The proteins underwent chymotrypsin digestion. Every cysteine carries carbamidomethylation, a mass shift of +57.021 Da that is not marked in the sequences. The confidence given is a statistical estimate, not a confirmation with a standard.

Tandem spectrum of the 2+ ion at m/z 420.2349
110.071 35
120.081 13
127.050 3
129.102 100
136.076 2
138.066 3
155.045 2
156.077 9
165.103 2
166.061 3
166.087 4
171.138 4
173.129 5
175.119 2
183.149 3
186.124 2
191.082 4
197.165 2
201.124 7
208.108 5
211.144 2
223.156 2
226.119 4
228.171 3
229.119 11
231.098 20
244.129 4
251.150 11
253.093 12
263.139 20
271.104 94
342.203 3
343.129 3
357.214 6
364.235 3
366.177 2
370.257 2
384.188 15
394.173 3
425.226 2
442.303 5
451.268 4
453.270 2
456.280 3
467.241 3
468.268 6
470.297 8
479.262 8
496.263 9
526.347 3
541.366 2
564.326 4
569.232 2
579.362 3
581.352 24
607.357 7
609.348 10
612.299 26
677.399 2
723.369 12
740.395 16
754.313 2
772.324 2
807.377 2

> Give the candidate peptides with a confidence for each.
VKDIIHD
Match confidence: 95%

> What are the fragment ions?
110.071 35 H immonium
120.081 13 ?
127.050 3 ?
129.102 100 ?
136.076 2 ?
138.066 3 ?
155.045 2 ?
156.077 9 ?
165.103 2 ?
166.061 3 ?
166.087 4 ?
171.138 4 ?
173.129 5 ?
175.119 2 ?
183.149 3 ?
186.124 2 ?
191.082 4 ?
197.165 2 ?
201.124 7 ?
208.108 5 ?
211.144 2 b2-NH3
223.156 2 ?
226.119 4 ?
228.171 3 b2
229.119 11 ?
231.098 20 ?
244.129 4 ?
251.150 11 ?
253.093 12 y2-H2O
263.139 20 ?
271.104 94 y2
342.203 3 DII internal
343.129 3 ?
357.214 6 KDI internal
364.235 3 IIH internal
366.177 2 y3-H2O
370.257 2 ?
384.188 15 y3
394.173 3 ?
425.226 2 ?
442.303 5 ?
451.268 4 ?
453.270 2 ?
456.280 3 b4
467.241 3 ?
468.268 6 ?
470.297 8 KDII internal
479.262 8 y4-H2O
496.263 9 ?
526.347 3 ?
541.366 2 ?
564.326 4 ?
569.232 2 ?
579.362 3 ?
581.352 24 ?
607.357 7 ?
609.348 10 ?
612.299 26 y5
677.399 2 ?
723.369 12 y6-NH3
740.395 16 y6
754.313 2 ?
772.324 2 ?
807.377 2 ?

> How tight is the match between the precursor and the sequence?
The calculated m/z equals 420.2347; accordingly, the error equals +0.5 ppm.